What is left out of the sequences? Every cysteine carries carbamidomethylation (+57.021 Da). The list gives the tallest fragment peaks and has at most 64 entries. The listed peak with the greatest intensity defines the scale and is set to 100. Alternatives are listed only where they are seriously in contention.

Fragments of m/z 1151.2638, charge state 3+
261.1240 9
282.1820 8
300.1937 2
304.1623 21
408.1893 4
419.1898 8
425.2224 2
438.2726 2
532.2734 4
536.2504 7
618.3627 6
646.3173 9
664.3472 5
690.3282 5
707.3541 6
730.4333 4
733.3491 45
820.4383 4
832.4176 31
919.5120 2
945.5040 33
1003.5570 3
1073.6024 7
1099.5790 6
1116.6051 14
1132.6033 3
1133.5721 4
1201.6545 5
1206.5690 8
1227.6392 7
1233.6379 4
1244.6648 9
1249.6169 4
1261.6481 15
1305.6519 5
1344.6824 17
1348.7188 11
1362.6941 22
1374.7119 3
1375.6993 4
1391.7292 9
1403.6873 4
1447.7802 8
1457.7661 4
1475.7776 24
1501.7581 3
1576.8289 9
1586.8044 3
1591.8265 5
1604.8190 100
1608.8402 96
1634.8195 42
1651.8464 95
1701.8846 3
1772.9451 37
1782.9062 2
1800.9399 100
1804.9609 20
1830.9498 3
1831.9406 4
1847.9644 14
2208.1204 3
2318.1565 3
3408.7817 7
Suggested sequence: ISVVGIYRDEETLEPVPYFQK(+43.01)LVSNIDER
Posterior probability: 0.90
Close rivals: -
PTMs: carbamylation on K21; Chemical formula: C155H243N39O50; Monoisotopic mass: 3450.7671 Da; Share of listed intensity explained: 78%; Backbone bonds with an ion: 19 of 28; Organism: Enterobacter cloacae; Observed mass: 3450.770 Da; Stretches of unproven order: I1-V3, V4-D9, P17-Y18, E28-R29
Assignments: b(16) (1800.94) | b(14) (1604.82) | y(13) (1651.85) | y(6) (733.35) | y(13)-17 (1634.82) | a(16) (1772.95) | y(8) (945.50) | y(7) (832.42) | b(13) (1475.78) | b(12) (1362.69) | y(2) (304.16) | b(12)-18 (1344.68) | b(11) (1261.65) | y(9) (1116.61) | y(15) (1847.96) | y(5) (646.32) | internal PY (261.12) | y(10) (1244.66) | y(11) (1391.73) | a(14) (1576.83) | a(13) (1447.78) | b(3)-18 (282.18) | y(3) (419.19) | internal PYFQ (536.25) | y(10)-17 (1227.64) | y(9)-17 (1099.58) | internal PYFQK(+43.01) (707.35) | y(15)-17 13C (1831.94) | y(4) (532.27) | b(13)-18 (1457.77) | internal PYFQK(+43.01)L (820.44) | y(11)-17 (1374.71) | b(15) (1701.88) | b(20)-18 (2318.16) | y(15)-17 (1830.95) | b(19) (2208.12) | b(9) (1003.56) | b(10) (1132.60) | b(14)-18 (1586.80) | b(5)-18 (438.27) | b(3) (300.19)

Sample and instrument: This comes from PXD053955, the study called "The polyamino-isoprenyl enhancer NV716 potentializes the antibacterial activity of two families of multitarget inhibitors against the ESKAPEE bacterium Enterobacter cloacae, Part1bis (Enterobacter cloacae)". organism=Enterobacter cloacae. Experimental condition: strain: ATCC 23355; material: cell lysate; extract: streptavidin enrichment of click-labelled proteins. Digest: trypsin. The instrument in this experiment was Q Exactive Plus. Fragment m/z values are singly charged equivalents where a charge could be assigned, and as recorded otherwise.